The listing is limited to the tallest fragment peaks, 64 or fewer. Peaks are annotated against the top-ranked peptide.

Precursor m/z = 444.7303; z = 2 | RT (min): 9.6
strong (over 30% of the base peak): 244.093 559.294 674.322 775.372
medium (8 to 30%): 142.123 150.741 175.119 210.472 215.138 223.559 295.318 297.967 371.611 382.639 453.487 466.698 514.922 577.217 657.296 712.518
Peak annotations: 175.119 is y(1), 215.138 is b(2), 244.093 is internal DQ, 559.294 is y(4), 657.296 is y(5)-NH3, 674.322 is y(5), 775.372 is y(6)
Best candidate: LTDQQQR (probable)
PTMs: none | Molecular formula: C35H61N13O14 | Calculated monoisotopic mass: 887.4461 Da | Precursor mass error: -0.1 ppm | Share of listed intensity explained: 52% | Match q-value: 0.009 | Protein: Calmodulin-regulated spectrin-associated protein 3 (CAMSAP3, Q9P1Y5) | Precursor neutral mass: 887.446 Da | Residues whose order the peaks leave open: none

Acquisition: This sample is of Homo sapiens origin. Recorded for this sample: strain: HEK293T; material: cells; extract: in-gel tryptic digest of gel slices. Proteins were cut into peptides with trypsin. Instrument = Orbitrap Fusion; fragmentation = HCD.